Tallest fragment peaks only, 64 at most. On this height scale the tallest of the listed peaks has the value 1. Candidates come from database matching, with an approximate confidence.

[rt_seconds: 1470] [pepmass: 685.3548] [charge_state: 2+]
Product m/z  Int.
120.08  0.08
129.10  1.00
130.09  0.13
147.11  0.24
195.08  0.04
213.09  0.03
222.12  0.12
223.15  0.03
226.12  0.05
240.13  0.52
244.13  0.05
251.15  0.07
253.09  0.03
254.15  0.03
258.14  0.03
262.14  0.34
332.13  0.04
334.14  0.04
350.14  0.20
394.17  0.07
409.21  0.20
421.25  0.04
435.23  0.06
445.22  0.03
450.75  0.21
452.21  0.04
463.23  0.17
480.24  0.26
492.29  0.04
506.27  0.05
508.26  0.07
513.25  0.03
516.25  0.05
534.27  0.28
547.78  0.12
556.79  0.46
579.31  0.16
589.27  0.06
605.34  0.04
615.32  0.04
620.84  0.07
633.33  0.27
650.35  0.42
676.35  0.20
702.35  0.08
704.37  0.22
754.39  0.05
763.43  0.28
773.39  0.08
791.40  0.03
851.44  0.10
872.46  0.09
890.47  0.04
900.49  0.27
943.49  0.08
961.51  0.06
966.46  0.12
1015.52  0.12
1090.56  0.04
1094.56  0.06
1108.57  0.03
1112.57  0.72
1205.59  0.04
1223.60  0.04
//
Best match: EKPDHLAVAFDK
Match probability: 99%
Mass error: -6.4 ppm
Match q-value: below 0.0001
Source protein: DNA polymerase I (polA, A5FJH6)
Neutral mass: 1368.695 Da
Order not shown by the fragments: none
What each peak is:
* 120.08 = immonium F
* 129.10 = y1-H2O
* 130.09 = y1-NH3
* 147.11 = y1
* 213.09 = PD internal
* 223.15 = HL-CO internal
* 240.13 = b2-H2O
* 244.13 = y2-H2O
* 251.15 = HL internal
* 253.09 = DH internal
* 258.14 = b2
* 262.14 = y2
* 334.14 = AFD internal
* 350.14 = PDH internal
* 409.21 = y3
* 421.25 = HLAV internal
* 450.75 = y8²⁺
* 452.21 = b4-H2O
* 463.23 = PDHL internal
* 480.24 = y4
* 508.26 = y9²⁺
* 534.27 = PDHLA internal
* 547.78 = y10-H2O²⁺
* 556.79 = y10²⁺
* 579.31 = y5
* 589.27 = b5-H2O
* 620.84 = y11²⁺
* 633.33 = PDHLAV internal
* 650.35 = y6
* 676.35 = precursor-H2O²⁺
* 702.35 = b6-H2O
* 763.43 = y7
* 773.39 = b7-H2O
* 791.40 = b7
* 872.46 = b8-H2O
* 890.47 = b8
* 900.49 = y8
* 943.49 = b9-H2O
* 961.51 = b9
* 1015.52 = y9
* 1090.56 = b10-H2O
* 1094.56 = y10-H2O
* 1108.57 = b10
* 1112.57 = y10
* 1205.59 = b11-H2O
* 1223.60 = b11

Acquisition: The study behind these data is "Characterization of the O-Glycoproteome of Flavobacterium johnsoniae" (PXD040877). The sample material stems from Flavobacterium johnsoniae UW101. Conditions of this sample: strain: UW101; material: soluble fraction; extract: SDS-PAGE gel bands, trypsin digest. Peptides were produced with trypsin as the protease. What were the spectra measured on? Orbitrap Fusion Lumos.